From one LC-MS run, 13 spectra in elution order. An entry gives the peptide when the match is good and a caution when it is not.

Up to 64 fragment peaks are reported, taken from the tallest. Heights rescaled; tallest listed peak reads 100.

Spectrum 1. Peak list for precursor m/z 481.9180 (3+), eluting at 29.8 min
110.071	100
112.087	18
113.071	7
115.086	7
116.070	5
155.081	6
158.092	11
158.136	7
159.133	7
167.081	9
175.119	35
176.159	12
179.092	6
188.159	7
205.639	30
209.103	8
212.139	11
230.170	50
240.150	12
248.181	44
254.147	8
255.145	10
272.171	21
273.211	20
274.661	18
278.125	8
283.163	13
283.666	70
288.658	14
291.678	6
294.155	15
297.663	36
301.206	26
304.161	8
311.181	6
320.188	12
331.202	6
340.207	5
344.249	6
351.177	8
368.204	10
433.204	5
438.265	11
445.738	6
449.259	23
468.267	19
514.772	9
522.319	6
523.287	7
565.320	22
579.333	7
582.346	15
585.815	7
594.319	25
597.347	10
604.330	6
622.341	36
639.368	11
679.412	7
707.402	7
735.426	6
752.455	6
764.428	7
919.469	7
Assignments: y1 +R = 175.119, y2 +P = 272.171, y5 +PGR = 582.346, y5^2 = 291.678, y6 +G = 639.368, y6^2 = 320.188, y7 +L = 752.455, b1 +[TMT6plex]-A = 301.206, b2 +H = 438.265, y1-NH3 = 158.092, y2-NH3 = 255.145, y4-NH3 = 468.267, y5-NH3 = 565.320, y5-NH3^2 = 283.163, y6-NH3 = 622.341, y7-NH3 = 735.426, y10-H3PO4^2 = 523.287, b3-H3PO4^2 = 254.147, b4-H3PO4 = 594.319, b4-H3PO4^2 = 297.663, b5-H3PO4 = 707.402, b6-H3PO4 = 764.428, a1 = 273.211, prec-H3PO4^3 = 449.259, int(GP) = 155.081, int(PGR) = 311.181, int(GPGR) = 368.204, immonium H = 110.071, immonium R-NH3 = 112.087, intact tag = 230.170
Putative peptide: [TMT6plex]-AHS[Phospho]SLGPGRPR
Est. probability: 0.65
Other contenders: [TMT6plex]-AHSS[Phospho]LGPGRPR, probability 0.35
Same sequence; the site is what is uncertain.
From protein: Phosphatidylinositol polyphosphate 5-phosphatase type IV (INPP5E, Q9NRR6)
Neutral mass: 1442.732 Da

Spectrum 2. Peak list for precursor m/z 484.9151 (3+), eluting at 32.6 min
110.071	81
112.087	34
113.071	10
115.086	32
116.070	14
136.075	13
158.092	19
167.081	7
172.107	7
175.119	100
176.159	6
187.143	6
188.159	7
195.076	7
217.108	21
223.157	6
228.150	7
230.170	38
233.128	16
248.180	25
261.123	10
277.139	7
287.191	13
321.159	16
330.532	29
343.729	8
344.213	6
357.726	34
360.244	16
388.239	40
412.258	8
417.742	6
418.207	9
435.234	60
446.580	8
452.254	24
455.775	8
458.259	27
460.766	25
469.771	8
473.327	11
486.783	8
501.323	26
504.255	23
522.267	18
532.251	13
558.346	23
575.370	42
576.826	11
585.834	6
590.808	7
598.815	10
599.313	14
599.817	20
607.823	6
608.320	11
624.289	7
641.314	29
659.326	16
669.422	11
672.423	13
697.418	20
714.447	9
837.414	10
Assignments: y1 +R = 175.119, y3 +PY = 435.234, b1 +[TMT6plex]-G = 287.191, b2 +T = 388.239, b3 +L = 501.323, b4 +G = 558.346, b5 +R = 714.447, b5^2 = 357.726, y1-NH3 = 158.092, y2-NH3 = 321.159, y3-NH3 = 418.207, y4-H3PO4 = 504.255, y5-H3PO4 = 641.314, b5-NH3 = 697.418, b6-NH3^2 = 417.742, b7-H3PO4^2 = 460.766, a2 = 360.244, a3 = 473.327, prec-H3PO4^3 = 452.254, int(PY-CO) = 233.128, int(PY) = 261.123, immonium H = 110.071, immonium R-NH3 = 112.087, immonium Y = 136.075, intact tag = 230.170
Putative peptide: [TMT6plex]-GTLGRHS[Phospho]PYR
Est. probability: 0.99
PTMs: a TMT 6/10/11-plex tag on the N-terminus and phosphorylation on S7
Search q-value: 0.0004
From protein: Abl interactor 2 (ABI2, Q9NYB9)
Neutral mass: 1451.723 Da

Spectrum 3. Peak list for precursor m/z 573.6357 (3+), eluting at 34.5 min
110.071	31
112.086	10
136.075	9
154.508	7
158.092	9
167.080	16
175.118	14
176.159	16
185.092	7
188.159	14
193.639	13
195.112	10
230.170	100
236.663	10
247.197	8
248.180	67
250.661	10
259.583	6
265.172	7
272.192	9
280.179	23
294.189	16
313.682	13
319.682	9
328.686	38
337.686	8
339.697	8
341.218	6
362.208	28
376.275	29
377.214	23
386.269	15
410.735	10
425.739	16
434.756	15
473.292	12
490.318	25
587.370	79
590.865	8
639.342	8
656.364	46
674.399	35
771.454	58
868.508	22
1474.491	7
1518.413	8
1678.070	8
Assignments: y1 +K[TMT6plex] = 376.275, y2 +N = 490.318, y3 +P = 587.370, y3^2 = 294.189, y4 +S = 674.399, y5 +P = 771.454, y6 +P = 868.508, y6^2 = 434.756, b1 +[TMT6plex]-R = 386.269, b1^2 = 193.639, b2^2 +N = 250.661, y2-NH3 = 473.292, b4-H3PO4 = 656.364, b4-H3PO4^2 = 328.686, b5-H3PO4^2 = 377.214, b6-H3PO4^2 = 425.739, int(PS-H2O) = 167.080, int(PS) = 185.092, int(PP) = 195.112, immonium R-NH3 = 112.086, intact tag = 230.170
Putative peptide: [TMT6plex]-RNSS[Phospho]PPPSPNK[TMT6plex]
Est. probability: 0.90
Other contenders: [TMT6plex]-RNS[Phospho]SPPPSPNK[TMT6plex], probability 0.10
Same sequence; the site is what is uncertain.
PTMs: a TMT 6/10/11-plex tag on the N-terminus, phosphorylation on S4 and a TMT 6/10/11-plex tag on K11
From protein: Plasma membrane calcium-transporting ATPase 1 (ATP2B1, P20020)
Neutral mass: 1717.885 Da

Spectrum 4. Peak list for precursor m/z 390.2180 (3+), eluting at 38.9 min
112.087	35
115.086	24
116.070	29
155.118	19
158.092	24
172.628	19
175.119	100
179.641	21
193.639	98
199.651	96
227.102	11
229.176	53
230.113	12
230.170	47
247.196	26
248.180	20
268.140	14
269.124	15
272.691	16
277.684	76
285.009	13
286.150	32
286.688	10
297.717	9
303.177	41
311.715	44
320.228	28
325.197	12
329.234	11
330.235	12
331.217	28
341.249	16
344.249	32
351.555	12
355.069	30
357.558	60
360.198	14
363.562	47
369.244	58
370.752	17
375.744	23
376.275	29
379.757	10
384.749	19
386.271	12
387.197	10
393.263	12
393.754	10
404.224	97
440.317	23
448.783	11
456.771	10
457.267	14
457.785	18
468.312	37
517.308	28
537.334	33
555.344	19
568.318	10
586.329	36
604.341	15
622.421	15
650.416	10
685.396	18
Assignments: y1 +R = 175.119, y2 +Q = 303.177, y3 +T = 404.224, y4 +L = 517.308, b1 +[TMT6plex]-R = 386.271, b1^2 = 193.639, y1-NH3 = 158.092, y2-NH3 = 286.150, y3-NH3 = 387.197, y5-H3PO4 = 586.329, y6-H3PO4 = 685.396, b2-NH3 = 468.312, b3-H3PO4^2 = 277.684, b5-H3PO4^2 = 384.749, b6-H3PO4^2 = 448.783, prec-H3PO4^3 = 357.558, immonium R-NH3 = 112.087, intact tag = 230.170
Putative peptide: [TMT6plex]-RVS[Phospho]LTQR
Est. probability: 0.99
PTMs: a TMT 6/10/11-plex tag on the N-terminus and phosphorylation on S3
From protein: Protein phosphatase 1 regulatory subunit 16A (PPP1R16A, Q96I34)
Neutral mass: 1167.632 Da

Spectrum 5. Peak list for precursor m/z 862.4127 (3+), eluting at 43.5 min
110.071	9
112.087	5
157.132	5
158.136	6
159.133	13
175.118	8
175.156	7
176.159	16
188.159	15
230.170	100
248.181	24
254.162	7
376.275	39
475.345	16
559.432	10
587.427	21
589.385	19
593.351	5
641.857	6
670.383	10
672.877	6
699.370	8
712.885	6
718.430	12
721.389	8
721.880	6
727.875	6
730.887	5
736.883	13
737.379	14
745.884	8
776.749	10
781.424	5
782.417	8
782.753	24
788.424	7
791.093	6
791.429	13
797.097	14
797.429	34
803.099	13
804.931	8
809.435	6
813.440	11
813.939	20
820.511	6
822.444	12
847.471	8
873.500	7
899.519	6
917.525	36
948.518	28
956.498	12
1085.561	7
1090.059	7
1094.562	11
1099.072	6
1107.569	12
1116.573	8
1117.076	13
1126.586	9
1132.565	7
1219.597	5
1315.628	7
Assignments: y1 +K[TMT6plex] = 376.275, y2 +V = 475.345, y3 +N = 589.385, y4 +E = 718.430, y5 +E = 847.471, y6 +T = 948.518, b1 +[TMT6plex]-K[TMT6plex] = 587.427, y8-H3PO4 = 1132.565, y9-H3PO4 = 1219.597, y11-H3PO4^2 = 736.883, b4-H3PO4 = 917.525, a1 = 559.432, a3 = 820.511, immonium R-NH3 = 112.087, intact tag = 230.170, y11-H3PO4^2 isotope = 737.379
Putative peptide: [TMT6plex]-K[TMT6plex]C[Carbamidomethyl]TS[Phospho]PRSS[Phospho]DTEENVK[TMT6plex]
Est. probability: 0.50
Other contenders: [TMT6plex]-K[TMT6plex]C[Carbamidomethyl]TS[Phospho]PRS[Phospho]SDTEENVK[TMT6plex], probability 0.30; [TMT6plex]-K[TMT6plex]C[Carbamidomethyl]TS[Phospho]PRSSDT[Phospho]EENVK[TMT6plex], probability 0.15
Same sequence; the site is what is uncertain.
From protein: Myc proto-oncogene protein (MYC, P01106)
Neutral mass: 2584.216 Da

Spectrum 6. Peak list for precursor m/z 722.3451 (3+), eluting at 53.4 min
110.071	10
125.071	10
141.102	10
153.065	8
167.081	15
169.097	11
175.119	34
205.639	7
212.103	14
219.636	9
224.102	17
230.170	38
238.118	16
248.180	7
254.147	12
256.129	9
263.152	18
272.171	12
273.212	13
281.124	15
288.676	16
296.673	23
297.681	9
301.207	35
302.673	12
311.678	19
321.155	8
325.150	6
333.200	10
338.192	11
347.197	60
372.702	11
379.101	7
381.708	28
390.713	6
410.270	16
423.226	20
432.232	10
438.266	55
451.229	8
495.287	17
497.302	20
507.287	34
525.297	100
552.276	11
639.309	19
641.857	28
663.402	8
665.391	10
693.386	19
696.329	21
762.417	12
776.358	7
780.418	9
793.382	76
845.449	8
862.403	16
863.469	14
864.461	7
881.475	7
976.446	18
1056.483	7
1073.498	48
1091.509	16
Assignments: y1 +R = 175.119, y3 +FE = 451.229, y4 +T = 552.276, y5 +S = 639.309, y6 +G = 696.329, y7 +P = 793.382, b1 +[TMT6plex]-A = 301.207, b2 +H = 438.266, b2^2 = 219.636, b3 +S = 525.297, b3^2 = 263.152, b4^2 +P = 311.678, b5 +A = 693.386, b5^2 = 347.197, b6 +S = 780.418, b6^2 = 390.713, y7-NH3 = 776.358, y8-H3PO4 = 862.403, y9-H3PO4 = 976.446, y10-H3PO4 = 1073.498, b3-H2O = 507.287, b3-H2O^2 = 254.147, b4-H2O^2 = 302.673, b5-H2O^2 = 338.192, b6-H2O^2 = 381.708, b7-H2O^2 = 432.232, a1 = 273.212, a2 = 410.270, a3 = 497.302, a5 = 665.391, int(PA-CO) = 141.102, int(PA) = 169.097, int(PN) = 212.103, int(SPA-H2O) = 238.118, int(SPA) = 256.129, int(PNS[Phospho]) = 379.101, immonium H = 110.071, intact tag = 230.170
Putative peptide: [TMT6plex]-AHSPASTLPNS[Phospho]PGSTFER
Est. probability: 0.98
PTMs: a TMT 6/10/11-plex tag on the N-terminus and phosphorylation on S11
From protein: Collagen alpha-1(XVII) chain (COL17A1, Q9UMD9)
Neutral mass: 2164.013 Da

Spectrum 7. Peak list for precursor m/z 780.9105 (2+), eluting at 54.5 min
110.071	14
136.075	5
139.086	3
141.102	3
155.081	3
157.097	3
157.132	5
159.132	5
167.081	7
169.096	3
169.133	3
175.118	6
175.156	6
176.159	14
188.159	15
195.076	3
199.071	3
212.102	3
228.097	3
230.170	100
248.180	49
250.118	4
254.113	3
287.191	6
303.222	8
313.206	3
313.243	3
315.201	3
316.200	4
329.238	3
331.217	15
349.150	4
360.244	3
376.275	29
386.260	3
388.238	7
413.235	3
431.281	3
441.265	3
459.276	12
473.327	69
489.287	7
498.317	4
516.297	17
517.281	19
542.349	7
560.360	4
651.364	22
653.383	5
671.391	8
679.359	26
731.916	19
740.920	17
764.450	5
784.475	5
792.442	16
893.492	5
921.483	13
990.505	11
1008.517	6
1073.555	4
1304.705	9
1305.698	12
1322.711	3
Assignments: y1 +K[TMT6plex] = 376.275, y2 +P = 473.327, b1 +[TMT6plex]-T = 331.217, b2 +Q = 459.276, b3 +G = 516.297, b4 +Y = 679.359, b5 +L = 792.442, b6 +E = 921.483, y3-H3PO4 = 542.349, y4-H3PO4 = 671.391, y5-H3PO4 = 784.475, b2-H2O = 441.265, b7-H3PO4 = 990.505, a1 = 303.222, a2 = 431.281, a4 = 651.364, a5 = 764.450, a6 = 893.492, prec-H3PO4^2 = 731.916, int(QGY) = 349.150, immonium Y = 136.075, intact tag = 230.170
Putative peptide: [TMT6plex]-TQGYLES[Phospho]PK[TMT6plex]
Est. probability: 0.99
PTMs: a TMT 6/10/11-plex tag on the N-terminus, phosphorylation on S7 and a TMT 6/10/11-plex tag on K9
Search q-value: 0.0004
From protein: Cyclic AMP-dependent transcription factor ATF-7 (ATF7, P17544)
Neutral mass: 1559.806 Da

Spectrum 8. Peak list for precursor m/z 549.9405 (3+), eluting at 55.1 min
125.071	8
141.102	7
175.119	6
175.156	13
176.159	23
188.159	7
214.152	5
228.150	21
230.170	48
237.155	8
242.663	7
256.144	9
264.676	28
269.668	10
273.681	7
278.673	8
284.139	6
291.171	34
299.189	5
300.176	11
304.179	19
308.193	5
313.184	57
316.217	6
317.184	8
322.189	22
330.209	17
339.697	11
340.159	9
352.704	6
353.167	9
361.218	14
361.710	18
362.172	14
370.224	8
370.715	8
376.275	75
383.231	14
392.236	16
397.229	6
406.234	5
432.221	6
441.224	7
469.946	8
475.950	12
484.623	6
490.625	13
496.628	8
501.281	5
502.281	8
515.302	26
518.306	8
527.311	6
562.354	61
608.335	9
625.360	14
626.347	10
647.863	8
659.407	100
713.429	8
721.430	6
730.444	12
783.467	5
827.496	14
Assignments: y1 +K[TMT6plex] = 376.275, y2 +W = 562.354, y3 +P = 659.407, y3^2 = 330.209, y4 +A = 730.444, y5 +P = 827.496, b2-H3PO4^2 = 228.150, b3-H3PO4^2 = 278.673, b4-H3PO4^2 = 362.172, intact tag = 230.170
Putative peptide: [TMT6plex]-S[Phospho]RTS[Phospho]PAPWK[TMT6plex]
Est. probability: 0.90
Other contenders: [TMT6plex]-SRT[Phospho]S[Phospho]PAPWK[TMT6plex], probability 0.05
Same sequence; the site is what is uncertain.
PTMs: a TMT 6/10/11-plex tag on the N-terminus, phosphorylation on S1, phosphorylation on S4 and a TMT 6/10/11-plex tag on K9
From protein: Serine/arginine repetitive matrix protein 2 (SRRM2, Q9UQ35)
Neutral mass: 1646.800 Da

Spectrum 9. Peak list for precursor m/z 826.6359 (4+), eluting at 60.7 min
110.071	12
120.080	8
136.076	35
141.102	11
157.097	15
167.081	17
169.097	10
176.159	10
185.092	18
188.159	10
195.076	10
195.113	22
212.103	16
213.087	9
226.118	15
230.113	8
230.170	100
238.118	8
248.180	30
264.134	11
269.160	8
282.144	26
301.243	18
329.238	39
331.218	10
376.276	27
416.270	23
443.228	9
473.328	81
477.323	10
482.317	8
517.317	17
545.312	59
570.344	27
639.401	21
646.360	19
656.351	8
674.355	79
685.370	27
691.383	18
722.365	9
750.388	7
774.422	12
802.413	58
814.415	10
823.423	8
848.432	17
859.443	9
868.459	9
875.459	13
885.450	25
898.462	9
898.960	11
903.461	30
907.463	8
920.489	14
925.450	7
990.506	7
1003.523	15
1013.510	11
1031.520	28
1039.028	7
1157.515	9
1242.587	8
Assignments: y1 +K[TMT6plex] = 376.276, y2 +P = 473.328, b1 +[TMT6plex]-V = 329.238, b2 +S = 416.270, b3 +E = 545.312, b4 +E = 674.355, b5 +Q = 802.413, b6 +T = 903.461, b7 +Q = 1031.520, y4-H3PO4 = 639.401, y15-H3PO4^2 = 823.423, y17-H3PO4^2 = 907.463, b4-H2O = 656.351, b6-H2O = 885.450, b7-H2O = 1013.510, a1 = 301.243, a3 = 517.317, a4 = 646.360, a5 = 774.422, a7 = 1003.523, int(PA-CO) = 141.102, int(SP-CO) = 157.097, int(SP-H2O) = 167.081, int(PA) = 169.097, int(SP) = 185.092, int(PP) = 195.113, int(QT-H2O) = 212.103, int(QP) = 226.118, int(QT) = 230.113, intact tag = 230.170
Putative peptide: [TMT6plex]-VSEEQTQPPS[Phospho]PAGAGMSTAMGRSPS[Phospho]PK[TMT6plex]
Est. probability: 0.65
Other contenders: [TMT6plex]-VSEEQTQPPS[Phospho]PAGAGMSTAMGRS[Phospho]PSPK[TMT6plex], probability 0.05; [TMT6plex]-VSEEQTQPPS[Phospho]PAGAGMS[Phospho]TAMGRSPSPK[TMT6plex], probability 0.05; [TMT6plex]-VSEEQTQPPSPAGAGMSTAMGRS[Phospho]PS[Phospho]PK[TMT6plex], probability 0.05
Same sequence; the site is what is uncertain.
From protein: Gamma-interferon-inducible protein 16 (IFI16, Q16666)
Neutral mass: 3302.514 Da

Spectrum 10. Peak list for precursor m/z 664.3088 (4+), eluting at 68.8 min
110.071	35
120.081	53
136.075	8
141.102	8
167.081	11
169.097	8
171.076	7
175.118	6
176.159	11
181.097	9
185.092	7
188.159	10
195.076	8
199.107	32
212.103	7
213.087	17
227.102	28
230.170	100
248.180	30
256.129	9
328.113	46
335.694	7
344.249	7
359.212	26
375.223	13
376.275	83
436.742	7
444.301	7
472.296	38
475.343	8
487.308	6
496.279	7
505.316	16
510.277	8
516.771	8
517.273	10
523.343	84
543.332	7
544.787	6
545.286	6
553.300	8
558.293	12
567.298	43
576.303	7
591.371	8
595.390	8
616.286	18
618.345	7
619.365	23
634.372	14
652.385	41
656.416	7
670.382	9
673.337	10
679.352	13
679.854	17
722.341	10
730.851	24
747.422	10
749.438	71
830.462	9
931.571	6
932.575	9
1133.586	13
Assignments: y1 +K[TMT6plex] = 376.275, y2 +F = 523.343, y3 +E = 652.385, y4 +P = 749.438, y4^2 = 375.223, b8^2 = 616.286, y3-H2O = 634.372, b4-H3PO4 = 670.382, b4-H3PO4^2 = 335.694, b6-H3PO4^2 = 436.742, b7-H3PO4^2 = 510.277, b8-H3PO4 = 1133.586, b8-H3PO4^2 = 567.298, b10-H3PO4^2 = 673.337, b11-H3PO4^2 = 730.851, int(PD-CO) = 185.092, int(EP-CO) = 199.107, int(NP) = 212.103, int(PD) = 213.087, int(EP) = 227.102, int(PDD) = 328.113, immonium F = 120.081, intact tag = 230.170
Putative peptide: [TMT6plex]-RSQS[Phospho]TTFNPDDMSEPEFK[TMT6plex]
Est. probability: 0.65
Other contenders: [TMT6plex]-RS[Phospho]QSTTFNPDDMSEPEFK[TMT6plex], probability 0.20; [TMT6plex]-RSQSTT[Phospho]FNPDDMSEPEFK[TMT6plex], probability 0.05; [TMT6plex]-RSQST[Phospho]TFNPDDMSEPEFK[TMT6plex], probability 0.05
Same sequence; the site is what is uncertain.
From protein: Liprin-beta-1 (PPFIBP1, Q86W92)
Neutral mass: 2653.206 Da

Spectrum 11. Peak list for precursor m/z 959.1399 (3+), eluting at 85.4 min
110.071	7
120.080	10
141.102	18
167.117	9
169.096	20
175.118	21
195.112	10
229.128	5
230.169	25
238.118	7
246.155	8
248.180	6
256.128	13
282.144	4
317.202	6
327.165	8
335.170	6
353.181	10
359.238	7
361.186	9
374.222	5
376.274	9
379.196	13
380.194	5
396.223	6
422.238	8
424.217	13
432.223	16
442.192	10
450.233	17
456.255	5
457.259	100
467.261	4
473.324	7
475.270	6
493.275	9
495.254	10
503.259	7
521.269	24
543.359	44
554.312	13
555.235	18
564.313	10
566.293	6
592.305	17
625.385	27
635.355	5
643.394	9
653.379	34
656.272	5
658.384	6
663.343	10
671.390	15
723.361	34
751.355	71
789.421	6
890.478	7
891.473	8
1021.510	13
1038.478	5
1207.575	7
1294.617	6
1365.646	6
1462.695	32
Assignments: y1 +R = 175.118, y2 +A = 246.155, y3 +L = 359.238, y5 +AL = 543.359, y6 +D = 658.384, y7 +M = 789.421, y8 +T = 890.478, y9 +M = 1021.510, y11 +GE = 1207.575, y12 +S = 1294.617, y13 +A = 1365.646, y14 +P = 1462.695, b1 +[TMT6plex]-S = 317.202, b2 +G = 374.222, b3 +T[Phospho] = 555.235, b5 +PV = 751.355, y2-NH3 = 229.128, b3-H3PO4 = 457.259, b4-H3PO4 = 554.312, b5-H3PO4 = 653.379, a5 = 723.361, int(AP-CO) = 141.102, int(PP-CO) = 167.117, int(AP) = 169.096, int(PP) = 195.112, int(PSA-H2O) = 238.118, int(PSA) = 256.128, int(PPS) = 282.144, int(PSAA) = 327.165, int(PPSA) = 353.181, int(PPPS) = 379.196, int(PPSAA) = 424.217, int(PASGE) = 442.192, int(PPPSA) = 450.233, int(PPSAAA) = 495.254, int(PPPSAA) = 521.269, intact tag = 230.169
Putative peptide: [TMT6plex]-SGT[Phospho]PVPPPSAAAAPASGEMTMDALLAR
Est. probability: 0.95
PTMs: a TMT 6/10/11-plex tag on the N-terminus and phosphorylation on T3
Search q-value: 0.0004
From protein: Ankyrin repeat and LEM domain-containing protein 2 (ANKLE2, Q86XL3)
Neutral mass: 2874.398 Da

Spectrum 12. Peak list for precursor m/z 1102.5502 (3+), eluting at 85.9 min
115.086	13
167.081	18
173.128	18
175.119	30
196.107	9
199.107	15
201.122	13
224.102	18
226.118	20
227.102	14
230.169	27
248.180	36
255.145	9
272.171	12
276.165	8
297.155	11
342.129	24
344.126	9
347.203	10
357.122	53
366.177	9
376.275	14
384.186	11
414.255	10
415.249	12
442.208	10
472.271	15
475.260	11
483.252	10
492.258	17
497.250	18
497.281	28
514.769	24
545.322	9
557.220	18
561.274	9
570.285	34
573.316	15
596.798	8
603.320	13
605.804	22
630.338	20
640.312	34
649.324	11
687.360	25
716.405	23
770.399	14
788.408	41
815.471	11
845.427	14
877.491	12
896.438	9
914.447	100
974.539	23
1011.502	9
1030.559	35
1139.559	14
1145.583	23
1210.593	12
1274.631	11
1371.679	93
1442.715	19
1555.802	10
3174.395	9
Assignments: y1 +R = 175.119, y2 +T = 276.165, y3 +A = 347.203, y4 +Q = 475.260, y5 +Q = 603.320, y6 +L = 716.405, y7 +V = 815.471, y9 +SQ = 1030.559, y10 +D = 1145.583, y11 +E = 1274.631, y12 +P = 1371.679, y13 +A = 1442.715, y14 +L = 1555.802, b3 +[TMT6plex]-GGA = 415.249, b4 +G = 472.271, b5 +T = 573.316, b6 +G = 630.338, b7 +G = 687.360, b8 +T = 788.408, b9 +G = 845.427, b8-H2O = 770.399, b10-H3PO4 = 914.447, b11-H3PO4 = 1011.502, b12-H3PO4 = 1139.559, b13-H3PO4 = 1210.593, a5 = 545.322, int(SL-CO) = 173.128, int(PE-CO) = 199.107, int(SL) = 201.122, int(PQ) = 226.118, int(PE) = 227.102, int(PQA) = 297.155, int(PED) = 342.129, int(PQAS) = 384.186, int(PEDSQ) = 557.220, intact tag = 230.169
Putative peptide: [TMT6plex]-GGAGTGGTGS[Phospho]PQASLEILAPEDSQVLQQATR
Est. probability: 0.99
PTMs: a TMT 6/10/11-plex tag on the N-terminus and phosphorylation on S10
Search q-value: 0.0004
From protein: Angiomotin-like protein 2 (AMOTL2, Q9Y2J4)
Neutral mass: 3304.629 Da

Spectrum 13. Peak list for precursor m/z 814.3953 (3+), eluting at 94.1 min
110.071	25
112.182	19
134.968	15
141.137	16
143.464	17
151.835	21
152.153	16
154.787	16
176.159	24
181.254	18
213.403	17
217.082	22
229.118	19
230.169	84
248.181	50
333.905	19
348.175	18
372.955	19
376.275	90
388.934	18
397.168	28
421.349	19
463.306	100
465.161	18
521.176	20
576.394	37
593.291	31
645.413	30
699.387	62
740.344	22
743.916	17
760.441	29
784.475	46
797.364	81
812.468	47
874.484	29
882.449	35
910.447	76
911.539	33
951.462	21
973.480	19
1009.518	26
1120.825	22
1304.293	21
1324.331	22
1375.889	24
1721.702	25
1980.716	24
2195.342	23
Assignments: y1 +K[TMT6plex] = 376.275, y2 +S = 463.306, y3 +L = 576.394, b1 +[TMT6plex]-S[Phospho] = 397.168, b4 +LTE = 740.344, b5 +G = 797.364, b6 +L = 910.447, b7 +V = 1009.518, y4-H3PO4 = 645.413, y5-H3PO4 = 760.441, y6-H3PO4 = 874.484, b3-H2O = 593.291, b5-H3PO4 = 699.387, b6-H3PO4 = 812.468, b7-H3PO4 = 911.539, a6 = 882.449, int(DT) = 217.082, int(LD) = 229.118, intact tag = 230.169
Putative peptide: [TMT6plex]-S[Phospho]LTEGLVLDTMNDS[Phospho]LSK[TMT6plex]
Est. probability: 0.90
Other contenders: [TMT6plex]-SLT[Phospho]EGLVLDTMNDS[Phospho]LSK[TMT6plex], probability 0.10
Same sequence; the site is what is uncertain.
PTMs: a TMT 6/10/11-plex tag on the N-terminus, phosphorylation on S1, phosphorylation on S14 and a TMT 6/10/11-plex tag on K17
From protein: Forkhead box protein M1 (FOXM1, Q08050)
Neutral mass: 2440.164 Da

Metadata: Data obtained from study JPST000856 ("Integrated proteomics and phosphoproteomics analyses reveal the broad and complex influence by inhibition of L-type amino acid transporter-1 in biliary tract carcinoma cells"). Species of origin: Homo sapiens. Sample conditions: strain: KKU-213; material: biliary tract cancer cells; extract: IMAC phosphopeptide enrichment. Protease for the digest: trypsin. For these measurements the instrument was Q Exactive.